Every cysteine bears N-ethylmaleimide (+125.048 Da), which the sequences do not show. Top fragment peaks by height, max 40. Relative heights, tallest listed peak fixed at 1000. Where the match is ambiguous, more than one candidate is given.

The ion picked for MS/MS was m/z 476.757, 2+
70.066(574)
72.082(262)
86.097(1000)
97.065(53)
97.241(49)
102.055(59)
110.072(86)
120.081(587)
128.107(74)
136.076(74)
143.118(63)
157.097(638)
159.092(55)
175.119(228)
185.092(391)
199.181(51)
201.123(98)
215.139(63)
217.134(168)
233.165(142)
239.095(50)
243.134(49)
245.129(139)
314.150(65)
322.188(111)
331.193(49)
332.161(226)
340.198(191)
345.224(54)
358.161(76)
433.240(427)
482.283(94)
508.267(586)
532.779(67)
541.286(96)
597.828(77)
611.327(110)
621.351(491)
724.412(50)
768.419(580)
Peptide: SPFLWFR
Match confidence: 99%
Formula: C49H65N11O9; Calculated monoisotopic mass: 951.4967 Da; Bond coverage: 6 of 6; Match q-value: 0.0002; Measured neutral mass: 951.499 Da; Residues whose order the peaks leave open: none
Peak labels:
mz,ion
70.07,Imm-P
86.10,Imm-L/I
120.08,Imm-F
157.10,a2
159.09,Imm-W
175.12,y1
185.09,b2
217.13,internal-PF-CO
245.13,internal-PF
314.15,b3-H2O
322.19,y2
332.16,b3
433.24,y6(2+)
508.27,y3
621.35,y4
768.42,y5

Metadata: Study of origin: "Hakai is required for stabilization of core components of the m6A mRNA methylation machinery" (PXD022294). The sample comes from Drosophila melanogaster. Experimental condition: strain: S2R+; material: cells; silac mix: Hakai knockdown (heavy) vs lacZ control knockdown (light), forward. The proteins underwent trypsin digestion. Instrument used: Q Exactive Plus. Fragmentation used: HCD.